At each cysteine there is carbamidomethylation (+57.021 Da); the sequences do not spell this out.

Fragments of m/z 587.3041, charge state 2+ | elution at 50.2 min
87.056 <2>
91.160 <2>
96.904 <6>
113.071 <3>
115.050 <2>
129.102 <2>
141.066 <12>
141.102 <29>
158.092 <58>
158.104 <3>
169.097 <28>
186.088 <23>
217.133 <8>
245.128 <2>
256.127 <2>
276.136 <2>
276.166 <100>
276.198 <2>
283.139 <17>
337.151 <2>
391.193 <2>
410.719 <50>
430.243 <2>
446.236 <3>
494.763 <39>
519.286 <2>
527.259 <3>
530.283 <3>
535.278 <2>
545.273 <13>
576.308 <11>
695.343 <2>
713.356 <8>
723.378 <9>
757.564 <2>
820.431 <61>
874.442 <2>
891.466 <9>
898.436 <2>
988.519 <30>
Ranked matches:
1. NAPAPFGKDTR: 99%
PTMs: none | Elemental formula: C51H80N16O16 | Calculated monoisotopic mass: 1172.5938 Da | Mass error: -0.1 ppm | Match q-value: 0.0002 | Order not shown by the fragments: T10-R11
Fragment matches: 87.06 = a(1), 141.10 = internal AP-28, 158.09 = a(2), 169.10 = internal AP, 186.09 = b(2), 217.13 = internal PF-28, 245.13 = internal PF, 276.17 = y(2), 283.14 = b(3), 337.15 = b(4)-17, 391.19 = y(3), 410.72 = y(7)(2+), 430.24 = internal PFGK, 446.24 = y(8)(2+), 494.76 = y(9)(2+), 519.29 = y(4), 530.28 = y(10)(2+), 545.27 = internal PFGKD, 576.31 = y(5), 723.38 = y(6), 820.43 = y(7), 874.44 = y(8)-17, 891.47 = y(8), 898.44 = b(9), 988.52 = y(9)

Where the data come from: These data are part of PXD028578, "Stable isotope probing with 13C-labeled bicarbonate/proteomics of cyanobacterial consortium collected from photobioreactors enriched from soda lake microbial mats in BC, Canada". Organism of origin: Phormidium sp. OSCR. Sample details: material: cell pellet; treatment: 13C-bicarbonate (2% 13C); setting: stirred photobioreactor, 16:8 h light:dark. Enzyme used for proteolysis: trypsin. Mass spectrometer: Q Exactive. Fragmentation method: HCD.